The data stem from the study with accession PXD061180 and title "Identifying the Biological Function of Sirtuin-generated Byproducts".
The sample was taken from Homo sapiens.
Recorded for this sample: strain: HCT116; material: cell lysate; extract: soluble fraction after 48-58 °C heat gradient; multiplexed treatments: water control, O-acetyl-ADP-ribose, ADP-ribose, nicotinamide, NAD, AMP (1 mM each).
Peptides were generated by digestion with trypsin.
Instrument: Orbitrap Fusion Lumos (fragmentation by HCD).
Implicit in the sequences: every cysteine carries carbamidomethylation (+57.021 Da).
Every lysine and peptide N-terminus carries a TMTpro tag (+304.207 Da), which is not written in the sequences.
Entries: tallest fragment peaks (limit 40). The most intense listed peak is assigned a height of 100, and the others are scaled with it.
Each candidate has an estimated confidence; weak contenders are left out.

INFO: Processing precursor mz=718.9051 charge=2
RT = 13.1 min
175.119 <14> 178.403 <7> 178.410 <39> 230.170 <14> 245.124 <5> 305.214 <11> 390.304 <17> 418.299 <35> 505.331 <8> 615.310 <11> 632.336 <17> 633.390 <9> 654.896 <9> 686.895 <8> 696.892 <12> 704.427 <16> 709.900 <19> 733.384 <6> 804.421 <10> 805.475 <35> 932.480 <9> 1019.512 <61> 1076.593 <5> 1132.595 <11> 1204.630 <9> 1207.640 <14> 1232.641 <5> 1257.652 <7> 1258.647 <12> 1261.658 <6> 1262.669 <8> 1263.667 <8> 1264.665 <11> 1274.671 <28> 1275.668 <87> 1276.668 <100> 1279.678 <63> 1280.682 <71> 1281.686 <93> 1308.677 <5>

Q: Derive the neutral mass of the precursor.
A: That works out to 1435.796 Da: (m/z − 1.00728) × 2.

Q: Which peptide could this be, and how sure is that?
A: {"ISQATPSSVSR": "99%"}

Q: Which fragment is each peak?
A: 175.12: y1 +R, 632.34: y6, 733.38: y7 +T, 804.42: y8 +A, 932.48: y9 +Q, 1019.51: y10 +S, 418.30: b1 +I, 505.33: b2 +S, 633.39: b3 +Q, 704.43: b4 +A, 805.48: b5 +T, 1076.59: b8 +PSS, 245.12: y2-NH3, 615.31: y6-NH3, 390.30: a1, 709.90: precursor-H2O^2, 305.21: whole tag

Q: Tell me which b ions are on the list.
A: b1, b2, b3, b4, b5 and b8.